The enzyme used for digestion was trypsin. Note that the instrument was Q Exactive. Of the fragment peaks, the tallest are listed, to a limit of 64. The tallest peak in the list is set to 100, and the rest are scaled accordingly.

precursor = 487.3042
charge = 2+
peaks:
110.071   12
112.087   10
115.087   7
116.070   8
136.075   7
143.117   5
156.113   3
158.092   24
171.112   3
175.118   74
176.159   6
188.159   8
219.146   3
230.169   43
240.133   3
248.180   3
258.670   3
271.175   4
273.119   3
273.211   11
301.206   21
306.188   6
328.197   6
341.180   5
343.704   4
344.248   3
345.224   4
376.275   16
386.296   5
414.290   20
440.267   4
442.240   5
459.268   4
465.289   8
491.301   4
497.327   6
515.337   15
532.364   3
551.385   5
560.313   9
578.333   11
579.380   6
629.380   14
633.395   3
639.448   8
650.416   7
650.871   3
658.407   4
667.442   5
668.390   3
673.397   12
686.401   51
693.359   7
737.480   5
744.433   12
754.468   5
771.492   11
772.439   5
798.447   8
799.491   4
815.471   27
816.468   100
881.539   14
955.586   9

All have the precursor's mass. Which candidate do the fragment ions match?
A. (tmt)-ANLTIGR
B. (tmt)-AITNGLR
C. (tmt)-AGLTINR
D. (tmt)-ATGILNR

B: (tmt)-AITNGLR. Matches (b and y ions) = 6 for A, 11 for B, 4 for C and 6 for D.

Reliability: 99%
Fragment matches:
  112.087 Imm-R-NH3
  143.117 int. GL-CO
  158.092 y1-NH3
  171.112 int. GL
  175.118 y1
  230.169 intact tag
  271.175 y2-NH3
  273.119 int. TNG
  273.211 a1
  301.206 b1
  328.197 y3-NH3
  345.224 y3
  386.296 a2
  414.290 b2
  442.240 y4-NH3
  459.268 y4
  497.327 b3-H2O
  515.337 b3
  560.313 y5
  629.380 b4
  658.407 a5
  668.390 b5-H2O
  673.397 y6
  686.401 b5
  771.492 a6
  799.491 b6